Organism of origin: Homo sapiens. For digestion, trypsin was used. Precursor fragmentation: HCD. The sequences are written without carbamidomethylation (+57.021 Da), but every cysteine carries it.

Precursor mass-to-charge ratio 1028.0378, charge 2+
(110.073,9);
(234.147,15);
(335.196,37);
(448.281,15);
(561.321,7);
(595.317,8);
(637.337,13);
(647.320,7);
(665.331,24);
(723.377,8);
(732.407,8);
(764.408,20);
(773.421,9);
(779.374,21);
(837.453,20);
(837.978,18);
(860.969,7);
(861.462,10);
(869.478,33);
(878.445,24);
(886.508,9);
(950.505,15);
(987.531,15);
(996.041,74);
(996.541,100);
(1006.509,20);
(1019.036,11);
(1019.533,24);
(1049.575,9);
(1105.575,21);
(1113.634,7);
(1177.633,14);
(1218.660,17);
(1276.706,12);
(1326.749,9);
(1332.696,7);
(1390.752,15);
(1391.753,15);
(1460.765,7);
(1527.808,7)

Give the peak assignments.
110.07 is immonium H, 234.15 is y2, 335.20 is y3, 448.28 is y4, 561.32 is PLHNV internal, 595.32 is y5, 637.34 is a6, 647.32 is b6-H2O, 665.33 is b6, 723.38 is y6, 732.41 is y13-CH4SO^2+, 764.41 is y13^2+, 773.42 is y7-CH4SO, 779.37 is b7, 860.97 is y15-NH3^2+, 869.48 is y15^2+, 878.45 is b8, 886.51 is y8-CH4SO, 950.51 is y8, 996.04 is prec-CH4SO^2+, 996.54 is prec-CH4SO^2+ iso1, 1006.51 is b9, 1019.04 is prec-H2O^2+, 1019.53 is prec-NH3^2+, 1049.58 is y9, 1105.58 is b10, 1113.63 is y10-CH4SO, 1177.63 is y10, 1218.66 is b11, 1276.71 is y11, 1326.75 is y12-CH4SO, 1332.70 is b12, 1390.75 is y12, 1391.75 is y12 iso1, 1460.77 is b13, 1527.81 is y13

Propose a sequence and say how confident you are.
TSEPLHNVQVLNQM[Oxidation]ITSK (high, 99%)

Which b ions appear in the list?
b6, b7, b8, b9, b10, b11, b12 and b13.